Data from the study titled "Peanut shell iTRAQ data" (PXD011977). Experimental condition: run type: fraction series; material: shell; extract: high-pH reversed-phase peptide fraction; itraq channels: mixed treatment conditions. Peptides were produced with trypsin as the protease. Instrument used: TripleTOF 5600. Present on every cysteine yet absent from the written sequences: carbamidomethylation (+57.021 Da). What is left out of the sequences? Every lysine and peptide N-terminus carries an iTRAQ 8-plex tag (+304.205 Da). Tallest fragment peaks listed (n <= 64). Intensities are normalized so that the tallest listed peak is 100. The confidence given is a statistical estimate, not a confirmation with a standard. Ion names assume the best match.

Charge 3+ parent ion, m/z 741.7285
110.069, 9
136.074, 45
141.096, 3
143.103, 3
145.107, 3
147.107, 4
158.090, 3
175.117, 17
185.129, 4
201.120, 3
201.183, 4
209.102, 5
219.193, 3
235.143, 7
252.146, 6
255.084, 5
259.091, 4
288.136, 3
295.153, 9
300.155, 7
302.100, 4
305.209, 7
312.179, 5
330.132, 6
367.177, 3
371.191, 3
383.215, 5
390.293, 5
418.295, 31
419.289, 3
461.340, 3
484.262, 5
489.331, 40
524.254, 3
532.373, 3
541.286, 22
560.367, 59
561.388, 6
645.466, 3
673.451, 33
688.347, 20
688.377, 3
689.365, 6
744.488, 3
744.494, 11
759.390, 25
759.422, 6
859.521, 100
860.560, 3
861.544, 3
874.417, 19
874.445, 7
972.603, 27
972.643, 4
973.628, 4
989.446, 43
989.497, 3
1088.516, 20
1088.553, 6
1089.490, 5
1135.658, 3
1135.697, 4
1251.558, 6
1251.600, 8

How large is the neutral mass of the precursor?
2222.164 Da, calculated as (m/z − 1.00728) × 3.

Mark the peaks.
859.521 -> b6; 560.367 -> b3; 136.074 -> imm. Y; 989.446 -> y9; 489.331 -> b2; 673.451 -> b4; 418.295 -> b1; 972.603 -> b7; 759.390 -> y7; 541.286 -> y5; 688.347 -> y6; 1088.516 -> y10; 874.417 -> y8; 175.117 -> y1; 744.494 -> b5; 110.069 -> imm. H; 295.153 -> y2-17; 300.155 -> internal LAD; 1251.558 -> y11; 330.132 -> internal VN[+0.9840]D; 383.215 -> y3; 209.102 -> internal AH; 312.179 -> y2; 484.262 -> y4; 302.100 -> internal N[+0.9840]DA; 185.129 -> internal AL; 1135.658 -> b8; 371.191 -> y7-18^2; 461.340 -> a2; 158.090 -> y1-17; 532.373 -> a3; 524.254 -> y5-17

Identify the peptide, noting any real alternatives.
LAALADLYVN[+0.9840]DAFGTAHR
Match probability: 99%
Competing matches: nothing close

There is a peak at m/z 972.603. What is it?
The peak at m/z 972.603 belongs to b7, i.e. the first 7 residues (LAALADL), charge 1+.

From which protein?
Phosphoglycerate kinase (Ahy_B08g090730, A0A444Y0K3), residues 220 to 237 (shared; other genes: 1).